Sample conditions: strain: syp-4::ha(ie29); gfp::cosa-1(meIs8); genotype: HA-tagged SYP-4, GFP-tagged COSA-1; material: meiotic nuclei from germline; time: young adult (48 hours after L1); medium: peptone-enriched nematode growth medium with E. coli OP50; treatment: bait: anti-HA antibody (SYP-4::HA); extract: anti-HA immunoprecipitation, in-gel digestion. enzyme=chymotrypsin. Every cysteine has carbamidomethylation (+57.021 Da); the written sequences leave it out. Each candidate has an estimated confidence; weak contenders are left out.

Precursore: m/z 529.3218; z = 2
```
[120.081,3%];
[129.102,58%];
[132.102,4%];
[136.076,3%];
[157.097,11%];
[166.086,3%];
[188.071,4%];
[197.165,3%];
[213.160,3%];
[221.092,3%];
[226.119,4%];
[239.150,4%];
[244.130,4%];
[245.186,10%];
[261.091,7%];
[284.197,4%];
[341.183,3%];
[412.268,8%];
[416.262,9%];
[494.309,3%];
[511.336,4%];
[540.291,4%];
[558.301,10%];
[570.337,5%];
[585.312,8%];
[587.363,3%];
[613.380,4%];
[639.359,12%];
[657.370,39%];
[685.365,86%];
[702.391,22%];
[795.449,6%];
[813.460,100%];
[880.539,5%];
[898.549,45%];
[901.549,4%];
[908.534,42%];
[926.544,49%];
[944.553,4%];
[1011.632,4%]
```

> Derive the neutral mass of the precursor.
It is 1056.629 Da, since (m/z − 1.00728) × 2 gives that value.

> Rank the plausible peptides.
GVVRTGDKIL (0.99)

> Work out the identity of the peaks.
| m/z | ion |
|---|---|
| 132.102 | y1 |
| 245.186 | y2 |
| 901.549 | y8 |
| 157.097 | b2 |
| 412.268 | b4 |
| 570.337 | b6 |
| 685.365 | b7 |
| 813.460 | b8 |
| 926.544 | b9 |
| 795.449 | b8-H2O |
| 908.534 | b9-H2O |
| 129.102 | a2 |
| 657.370 | a7 |
| 898.549 | a9 |
| 244.130 | DK internal |

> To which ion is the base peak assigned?
At m/z 813.460 the ion is b8, which denotes the first 8 residues (GVVRTGDK), charge 1+.

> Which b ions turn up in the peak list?
b2, b4, b6, b7, b8 and b9.

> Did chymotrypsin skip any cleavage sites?
Count: 0.

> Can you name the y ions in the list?
y1, y2 and y8.